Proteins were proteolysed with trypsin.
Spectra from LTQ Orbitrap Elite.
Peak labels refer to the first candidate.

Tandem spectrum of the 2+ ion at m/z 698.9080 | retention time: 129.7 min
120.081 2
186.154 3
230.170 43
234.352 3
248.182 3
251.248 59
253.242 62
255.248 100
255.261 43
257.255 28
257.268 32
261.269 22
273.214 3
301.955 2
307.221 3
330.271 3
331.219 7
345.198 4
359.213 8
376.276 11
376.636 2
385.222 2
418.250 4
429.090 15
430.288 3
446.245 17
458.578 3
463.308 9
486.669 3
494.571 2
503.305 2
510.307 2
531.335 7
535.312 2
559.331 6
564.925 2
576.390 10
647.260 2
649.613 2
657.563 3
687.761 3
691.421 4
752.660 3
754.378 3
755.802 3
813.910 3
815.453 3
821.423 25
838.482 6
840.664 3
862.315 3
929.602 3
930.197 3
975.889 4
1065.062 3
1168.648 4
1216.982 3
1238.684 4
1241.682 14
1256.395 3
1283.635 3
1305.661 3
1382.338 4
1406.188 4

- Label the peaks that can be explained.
  376.276,y1 +K[+229.1629]
463.308,y2 +S
576.390,y3 +L
691.421,y4 +D
838.482,y5 +F
359.213,b1 +[+229.1629]-E
446.245,b2 +S
559.331,b3 +I
821.423,b5 +FD
331.219,a1
418.250,a2
531.335,a3
120.081,imm. F
230.170,whole tag

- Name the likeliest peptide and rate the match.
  {"[+229.1629]-ESIFDLSK[+229.1629]": "99%"}

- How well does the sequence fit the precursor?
  -0.1 ppm, based on a calculated m/z of 698.9080.

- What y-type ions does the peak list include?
  y1, y2, y3, y4 and y5.